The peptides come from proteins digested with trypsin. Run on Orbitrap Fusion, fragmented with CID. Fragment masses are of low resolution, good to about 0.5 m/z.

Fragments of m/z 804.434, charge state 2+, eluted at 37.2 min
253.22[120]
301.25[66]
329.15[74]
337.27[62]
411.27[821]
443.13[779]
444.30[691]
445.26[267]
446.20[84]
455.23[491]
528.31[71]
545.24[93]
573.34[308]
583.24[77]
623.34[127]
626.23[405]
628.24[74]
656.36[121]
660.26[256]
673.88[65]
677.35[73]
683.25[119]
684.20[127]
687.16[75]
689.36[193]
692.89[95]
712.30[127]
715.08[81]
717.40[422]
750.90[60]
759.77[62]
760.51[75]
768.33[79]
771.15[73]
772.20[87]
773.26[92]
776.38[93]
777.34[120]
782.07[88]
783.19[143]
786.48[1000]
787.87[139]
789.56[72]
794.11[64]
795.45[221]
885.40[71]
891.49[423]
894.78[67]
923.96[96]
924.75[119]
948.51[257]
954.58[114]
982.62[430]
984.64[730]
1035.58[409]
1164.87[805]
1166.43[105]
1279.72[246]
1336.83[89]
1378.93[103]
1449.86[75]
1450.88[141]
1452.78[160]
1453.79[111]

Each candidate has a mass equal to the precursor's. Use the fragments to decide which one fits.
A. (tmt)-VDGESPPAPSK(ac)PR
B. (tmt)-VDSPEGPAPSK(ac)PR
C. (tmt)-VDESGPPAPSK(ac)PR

C fits best. b and y ions with a match: 13 for A, 12 for B and 17 for C.

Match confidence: near certain
Fragment annotation:
- 1164.87: y11
- 982.62: b8
- 891.49: y8
- 717.40: b5
- 1035.58: y10
- 626.23: y5
- 573.34: b3
- 948.51: y9
- 660.26: b4
- 1279.72: y12
- 795.45: p-18^2+
- 689.36: a5
- 954.58: a8
- 545.24: a3
- 776.38: y7-18
- 1336.83: b11
- 329.15: b1
- 301.25: a1